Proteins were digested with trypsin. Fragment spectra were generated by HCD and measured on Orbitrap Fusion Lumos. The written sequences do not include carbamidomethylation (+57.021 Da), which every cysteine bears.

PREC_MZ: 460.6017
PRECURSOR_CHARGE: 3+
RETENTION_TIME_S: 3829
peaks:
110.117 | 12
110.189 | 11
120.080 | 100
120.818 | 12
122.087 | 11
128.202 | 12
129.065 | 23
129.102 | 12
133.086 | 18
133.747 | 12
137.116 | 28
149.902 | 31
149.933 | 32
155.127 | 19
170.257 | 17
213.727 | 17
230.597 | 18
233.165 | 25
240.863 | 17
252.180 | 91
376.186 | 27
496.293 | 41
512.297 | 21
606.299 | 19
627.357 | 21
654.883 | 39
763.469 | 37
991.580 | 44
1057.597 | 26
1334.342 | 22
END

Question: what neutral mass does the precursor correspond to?
1378.783 Da, calculated as (m/z − 1.00728) × 3.

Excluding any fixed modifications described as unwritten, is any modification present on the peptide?
Yes (a heavy SILAC label on K7 and a heavy SILAC label on K12).

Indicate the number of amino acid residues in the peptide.
12 residues in total.

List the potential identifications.
* AGFLDLK(+8)DFLPK(+8) | firm

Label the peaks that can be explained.
y1 +K(+8) at 155.127, y2 +P at 252.180, y5 +DFL at 627.357, y6 +K(+8) at 763.469, y8 +DL at 991.580, y8 2+ at 496.293, y11 2+ +GFL at 654.883, b2 +AG at 129.065, y1-H2O at 137.116, FLD internal at 376.186, LK(+8)DF internal at 512.297, imm. F at 120.080

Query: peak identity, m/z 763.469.
The annotation at m/z 763.469 is y6, which stands for the last 6 residues (KDFLPK), charge 1+.

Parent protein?
Talin-1 (TLN1, Q9Y490), residues 257 to 268.

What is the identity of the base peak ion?
m/z 120.080 = imm. F; the immonium ion of phenylalanine.

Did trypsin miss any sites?
None.